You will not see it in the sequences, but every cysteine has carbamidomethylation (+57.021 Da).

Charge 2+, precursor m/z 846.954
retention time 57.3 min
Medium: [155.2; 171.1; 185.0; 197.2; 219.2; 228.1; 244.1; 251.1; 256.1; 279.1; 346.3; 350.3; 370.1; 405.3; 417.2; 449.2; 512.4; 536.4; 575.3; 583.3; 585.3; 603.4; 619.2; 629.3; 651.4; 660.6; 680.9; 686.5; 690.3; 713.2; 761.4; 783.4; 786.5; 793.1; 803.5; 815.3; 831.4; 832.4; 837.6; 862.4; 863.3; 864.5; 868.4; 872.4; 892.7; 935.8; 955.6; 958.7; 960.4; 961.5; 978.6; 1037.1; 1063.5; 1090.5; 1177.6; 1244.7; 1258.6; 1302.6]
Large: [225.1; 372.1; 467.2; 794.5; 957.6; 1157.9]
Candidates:
- DYAVSTVPVADGLHLK[+8.0142] [99%]
Modified residues: a heavy SILAC label on K16
Elemental formula: C70[13C]6H121N17[15N]2O24
Explained intensity: 30%
Backbone bonds with an ion: 10 of 15
Observed mass: 1691.893 Da
Residues whose order the peaks leave open: D1-Y2, T6-V7, P8-V9, G12-L13, H14-L15
Ion assignments: 155.2 -> y1+; 251.1 -> a2+; 279.1 -> b2+; 350.3 -> b3+; 405.3 -> y3+; 449.2 -> b4+; 536.4 -> b5+; 575.3 -> y5+; 619.2 -> b6-H2O+; 690.3 -> y6+; 761.4 -> y7+; 815.3 -> b8-H2O+; 957.6 -> y9+; 958.7 -> y9+ isotope; 1157.9 -> y11+; 1244.7 -> y12+

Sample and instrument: The material is from Homo sapiens. Conditions of this sample: strain: HEK293 Flp-In T-REx; material: whole cell lysate; medium: SILAC DMEM high glucose with 10% dialyzed FBS; time: 72 h after siRNA transfection; silac mix: TRABD siRNA versus non-targeting siRNA. Digest: trypsin. The instrument was Orbitrap Ascend, and the fragmentation method was HCD. Expect fragment mass errors of up to 0.5 m/z.